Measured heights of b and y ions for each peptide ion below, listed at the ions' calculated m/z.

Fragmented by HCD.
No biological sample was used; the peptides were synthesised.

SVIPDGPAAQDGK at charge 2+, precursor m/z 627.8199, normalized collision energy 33
```
(147.113,2) "y1"
(187.108,78) "b2"
(204.134,14) "y2"
(300.192,12) "b3"
(319.161,5) "y3"
(343.677,2) "y7²⁺"
(372.188,2) "y8²⁺"
(397.245,1) "b4"
(447.220,8) "y4"
(478.228,100) "y10²⁺"
(518.257,11) "y5"
(534.770,15) "y11²⁺"
(569.293,1) "b6"
(589.294,4) "y6"
(686.347,13) "y7"
(743.368,46) "y8"
(858.395,23) "y9"
(955.448,93) "y10"
(1068.532,3) "y11"
```

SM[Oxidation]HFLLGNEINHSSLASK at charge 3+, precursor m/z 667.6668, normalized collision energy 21
```
(147.113,13) "y1"
(235.075,14) "b2"
(372.134,16) "b3"
(422.220,10) "y8²⁺"
(478.762,11) "y9²⁺"
(519.202,26) "b4"
(523.242,21) "b9²⁺"
(592.330,12) "y6"
(628.815,34) "y12²⁺"
(632.286,18) "b5"
(685.357,26) "y13²⁺"
(705.335,19) "b12²⁺"
(741.899,44) "y14²⁺"
(745.370,13) "b6"
(802.392,11) "b7"
(815.433,50) "y15²⁺"
(843.432,21) "y8"
(883.963,100) "y16²⁺"
(927.944,17) "b17²⁺"
(1045.477,11) "b9"
```

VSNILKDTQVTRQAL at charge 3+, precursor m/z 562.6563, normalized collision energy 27
```
(132.102,14) "y1"
(187.108,28) "b2"
(203.139,4) "y2"
(294.677,2) "y5²⁺"
(301.151,17) "b3"
(331.198,1) "y3"
(344.211,3) "y6²⁺"
(408.240,1) "y7²⁺"
(414.235,10) "b4"
(436.248,3) "b8²⁺"
(487.299,8) "y4"
(500.277,6) "b9²⁺"
(527.319,4) "b5"
(549.811,1) "b10²⁺"
(580.325,22) "y10²⁺"
(588.346,47) "y5"
(636.867,59) "y11²⁺"
(678.386,3) "b12²⁺"
(687.415,38) "y6"
(693.409,26) "y12²⁺"
(742.415,17) "b13²⁺"
(750.431,84) "y13²⁺"
(770.441,2) "b7"
(777.934,12) "b14²⁺"
(793.947,100) "y14²⁺"
(815.473,6) "y7"
(871.488,4) "b8"
(916.521,5) "y8"
(999.547,8) "b9"
(1031.548,11) "y9"
(1159.643,5) "y10"
(1272.727,2) "y11"
```

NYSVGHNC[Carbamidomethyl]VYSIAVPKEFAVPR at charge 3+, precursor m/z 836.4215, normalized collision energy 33
```
(175.119,8) "y1"
(272.172,9) "y2"
(278.114,13) "b2"
(365.146,6) "b3"
(423.745,4) "y7²⁺"
(442.277,5) "y4"
(472.272,36) "y8²⁺"
(516.222,7) "b9²⁺"
(521.806,4) "y9²⁺"
(589.346,12) "y5"
(641.269,10) "b11²⁺"
(718.388,24) "y6"
(846.483,7) "y7"
(925.485,6) "y16²⁺"
(943.536,100) "y8"
(994.015,4) "y17²⁺"
(1022.525,11) "y18²⁺"
(1031.436,12) "b9"
(1042.604,15) "y9"
(1113.641,19) "y10"
(1115.576,8) "y20²⁺"
(1194.500,4) "b10"
(1226.726,4) "y11"
(1281.532,9) "b11"
(1465.653,8) "b13"
```

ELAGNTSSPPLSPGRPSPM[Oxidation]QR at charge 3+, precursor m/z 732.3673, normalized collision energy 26
```
(175.119,1) "y1"
(243.134,16) "b2"
(314.171,5) "b3"
(371.193,2) "b4"
(472.740,1) "y8²⁺"
(485.235,3) "b5"
(521.267,11) "y9²⁺"
(564.783,9) "y10²⁺"
(586.283,4) "b6"
(621.325,1) "y11²⁺"
(669.851,8) "y12²⁺"
(673.315,1) "b7"
(718.377,100) "y13²⁺"
(731.350,2) "y6"
(760.347,1) "b8"
(761.893,46) "y14²⁺"
(805.409,61) "y15²⁺"
(855.933,37) "y16²⁺"
(873.444,1) "b18²⁺"
(912.955,13) "y17²⁺"
(941.465,29) "y18²⁺"
(976.984,26) "y19²⁺"
```

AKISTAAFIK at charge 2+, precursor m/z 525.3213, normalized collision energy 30
```
(147.113,10) "y1"
(200.139,52) "b2"
(260.197,6) "y2"
(313.223,20) "b3"
(400.255,2) "b4"
(407.265,8) "y3"
(478.302,5) "y4"
(489.803,21) "y9²⁺"
(501.303,1) "b5"
(549.340,6) "y5"
(572.340,1) "b6"
(643.377,2) "b7"
(650.387,12) "y6"
(737.419,74) "y7"
(790.446,6) "b8"
(850.503,100) "y8"
(903.530,3) "b9"
(978.598,1) "y9"
```

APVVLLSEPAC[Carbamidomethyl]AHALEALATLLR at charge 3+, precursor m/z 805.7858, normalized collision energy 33
```
(169.097,48) "b2"
(175.119,45) "y1"
(268.166,45) "b3"
(288.203,16) "y2"
(367.234,36) "b4"
(480.318,26) "b5"
(502.335,6) "y4"
(593.402,7) "b6"
(604.362,7) "y11²⁺"
(719.895,9) "y13²⁺"
(755.414,15) "y14²⁺"
(757.493,11) "y7"
(803.940,100) "y15²⁺"
(868.462,14) "y16²⁺"
(886.536,11) "y8"
(911.978,58) "y17²⁺"
(968.520,50) "y18²⁺"
(999.620,16) "y9"
(1025.062,44) "y19²⁺"
(1070.657,22) "y10"
(1074.596,18) "y20²⁺"
(1207.716,15) "y11"
(1278.753,9) "y12"
(1509.821,28) "y14"
(1606.873,12) "y15"
```

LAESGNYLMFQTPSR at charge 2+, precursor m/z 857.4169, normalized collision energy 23
```
(175.119,4) "y1"
(185.128,25) "b2"
(262.151,2) "y2"
(314.171,18) "b3"
(359.204,82) "y3"
(401.203,12) "b4"
(458.225,6) "b5"
(460.251,69) "y4"
(572.267,13) "b6"
(588.310,46) "y5"
(657.319,2) "y11²⁺"
(700.835,8) "y12²⁺"
(735.378,100) "y6"
(765.356,38) "y13²⁺"
(800.875,11) "y14²⁺"
(848.415,71) "b8"
(866.419,98) "y7"
(979.503,99) "y8"
(1126.524,12) "b10"
(1142.566,36) "y9"
(1254.582,16) "b11"
(1256.609,15) "y10"
(1313.631,19) "y11"
(1355.630,17) "b12"
(1400.663,23) "y12"
(1529.705,6) "y13"
```

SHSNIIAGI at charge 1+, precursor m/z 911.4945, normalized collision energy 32
```
(225.098,88) "b2"
(312.130,26) "b3"
(426.173,77) "b4"
(539.257,100) "b5"
(652.341,34) "b6"
(723.378,13) "b7"
(780.400,9) "b8"
```

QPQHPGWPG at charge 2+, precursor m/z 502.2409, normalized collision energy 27
```
(173.092,100) "y2"
(226.119,1) "b2"
(359.171,3) "y3"
(438.212,1) "y8²⁺"
(491.236,2) "b4"
(513.246,9) "y5"
(650.305,1) "y6"
(831.390,6) "b7"
```